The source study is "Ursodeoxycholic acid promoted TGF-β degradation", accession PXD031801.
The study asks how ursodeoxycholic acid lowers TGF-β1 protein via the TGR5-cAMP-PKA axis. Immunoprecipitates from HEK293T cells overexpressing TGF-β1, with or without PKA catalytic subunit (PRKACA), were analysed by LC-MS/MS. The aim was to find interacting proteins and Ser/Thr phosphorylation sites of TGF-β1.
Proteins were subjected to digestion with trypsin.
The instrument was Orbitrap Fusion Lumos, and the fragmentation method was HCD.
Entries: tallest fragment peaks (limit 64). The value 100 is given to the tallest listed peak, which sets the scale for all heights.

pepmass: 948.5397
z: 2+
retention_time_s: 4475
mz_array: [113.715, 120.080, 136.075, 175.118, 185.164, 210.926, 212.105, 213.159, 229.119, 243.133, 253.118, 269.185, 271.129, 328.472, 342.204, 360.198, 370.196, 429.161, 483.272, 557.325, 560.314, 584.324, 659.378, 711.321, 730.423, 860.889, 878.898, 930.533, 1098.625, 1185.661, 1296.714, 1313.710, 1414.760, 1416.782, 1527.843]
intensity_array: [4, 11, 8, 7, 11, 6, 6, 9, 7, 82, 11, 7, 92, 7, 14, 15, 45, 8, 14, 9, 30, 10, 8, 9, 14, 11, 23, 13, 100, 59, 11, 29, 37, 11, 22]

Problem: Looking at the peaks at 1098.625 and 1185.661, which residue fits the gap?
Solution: The residue matching the gap of 87.036 is serine (S), residue mass 87.032.

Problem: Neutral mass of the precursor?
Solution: Evaluating 2 × (m/z − 1.00728) gives 1895.065 Da.

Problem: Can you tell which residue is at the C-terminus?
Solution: Arginine, written R.

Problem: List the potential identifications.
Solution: [Acetyl]-NIVLTQSPASLAVSLGQR
P(correct): 0.90
Other possibilities: none

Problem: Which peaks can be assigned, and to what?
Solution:
y11: 1098.625
y12: 1185.661
y14: 1414.760
y5: 560.314
y13: 1313.710
y15: 1527.843
y3: 360.198
y7: 730.423
y9: 930.533
internal IV-CO: 185.164
b2-NH3: 253.118
y12-H2O^2+: 584.324
internal IV: 213.159
y6: 659.378
y1: 175.118

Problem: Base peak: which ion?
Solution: The peak at m/z 1098.625 is y11: the last 11 residues (PASLAVSLGQR), charge 1+.

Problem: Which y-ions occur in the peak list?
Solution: y1, y3, y5, y6, y7, y9, y11, y12, y13, y14 and y15.